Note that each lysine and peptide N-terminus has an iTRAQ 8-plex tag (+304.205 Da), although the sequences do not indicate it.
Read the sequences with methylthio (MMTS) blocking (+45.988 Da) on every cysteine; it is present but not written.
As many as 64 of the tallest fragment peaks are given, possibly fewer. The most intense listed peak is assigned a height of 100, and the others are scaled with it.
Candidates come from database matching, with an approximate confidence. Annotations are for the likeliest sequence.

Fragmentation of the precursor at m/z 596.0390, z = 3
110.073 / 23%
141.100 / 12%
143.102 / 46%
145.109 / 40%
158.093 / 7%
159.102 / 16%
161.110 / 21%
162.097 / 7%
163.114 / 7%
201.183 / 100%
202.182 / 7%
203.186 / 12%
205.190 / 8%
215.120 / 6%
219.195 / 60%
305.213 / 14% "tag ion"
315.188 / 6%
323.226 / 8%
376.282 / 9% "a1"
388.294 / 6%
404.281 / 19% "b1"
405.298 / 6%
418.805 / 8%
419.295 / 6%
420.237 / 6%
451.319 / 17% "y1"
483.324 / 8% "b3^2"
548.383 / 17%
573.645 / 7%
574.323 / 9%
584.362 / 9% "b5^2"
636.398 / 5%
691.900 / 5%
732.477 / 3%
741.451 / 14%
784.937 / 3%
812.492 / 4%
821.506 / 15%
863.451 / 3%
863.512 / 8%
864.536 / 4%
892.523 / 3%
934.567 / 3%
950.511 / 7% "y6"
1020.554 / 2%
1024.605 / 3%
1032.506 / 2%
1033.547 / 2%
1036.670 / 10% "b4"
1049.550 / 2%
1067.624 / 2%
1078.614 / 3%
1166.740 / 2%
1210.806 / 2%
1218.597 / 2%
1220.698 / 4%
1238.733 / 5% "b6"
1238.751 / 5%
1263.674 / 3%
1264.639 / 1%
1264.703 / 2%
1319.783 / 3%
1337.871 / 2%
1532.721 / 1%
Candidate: VKEAMAPK, 0.90
Elemental formula: C59[13C]21H140N19[15N]3O20S | Monoisotopic mass: 1785.0951 Da | Share of listed intensity explained: 15% | Backbone bonds with an ion: 7 of 7 | Observed mass: 1785.095 Da

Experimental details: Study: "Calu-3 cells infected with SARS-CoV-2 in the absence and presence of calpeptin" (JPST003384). Origin (species): Homo sapiens. Sample details: strain: Calu-3; material: cells. Protein digestion was performed with trypsin. The instrument was TripleTOF 5600.